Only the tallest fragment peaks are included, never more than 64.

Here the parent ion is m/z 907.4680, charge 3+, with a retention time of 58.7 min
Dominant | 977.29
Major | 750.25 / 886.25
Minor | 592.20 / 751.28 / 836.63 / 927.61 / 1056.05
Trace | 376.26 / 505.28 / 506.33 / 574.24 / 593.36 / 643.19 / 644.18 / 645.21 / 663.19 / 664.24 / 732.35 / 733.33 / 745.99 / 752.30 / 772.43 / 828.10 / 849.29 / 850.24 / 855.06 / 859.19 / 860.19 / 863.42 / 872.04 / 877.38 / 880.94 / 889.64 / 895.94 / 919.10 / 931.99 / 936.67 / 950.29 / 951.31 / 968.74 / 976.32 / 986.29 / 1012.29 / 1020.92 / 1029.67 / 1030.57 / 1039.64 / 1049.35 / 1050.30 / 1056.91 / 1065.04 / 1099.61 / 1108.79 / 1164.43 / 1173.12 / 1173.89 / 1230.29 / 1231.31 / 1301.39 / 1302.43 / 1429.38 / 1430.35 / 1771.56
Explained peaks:
376.26  y1 +K[TMT6plex]
505.28  y2 +E
592.20  y3 +S
663.19  y4 +A
750.25  y5 +S
849.29  y6 +V
950.29  y7 +T
1049.35  y8 +V
643.19  b3 +[TMT6plex]-NWI
859.19  b5 +SE
836.63  b12++
886.25  b13++ +V
986.29  b15++ +TV
1173.12  b19++
645.21  y4-H2O
732.35  y5-H2O
927.61  b14-H2O++
1056.05  b17-H2O++
977.29  b15-H2O++ or b15-NH3++
506.33  y2 M+1
593.36  y3 M+1
644.18  b3 M+1
664.24  y4 M+1
733.33  y5-H2O M+1
751.28  y5 M+1
850.24  y6 M+1
860.19  b5 M+1
951.31  y7 M+1
1050.30  y8 M+1
Sequence: [TMT6plex]-NWISENQEAQNQVTVSASEK[TMT6plex]
Confidence: 0.99
Calculated mass: 2719.3819 Da | Precursor error: +0.1 ppm | Explained intensity: 77% | Cleavages seen: 10 of 19 | Protein: PEX5-related protein (Pex5l, Q8C437) | Position in protein: 235-254 | Protein's organism: Mus musculus | Observed mass: 2719.382 Da

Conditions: The sample derives from Mus musculus. Protease used: trypsin. Ions fragmented via CID. Low-resolution MS/MS; allow 0.5 m/z on fragment masses.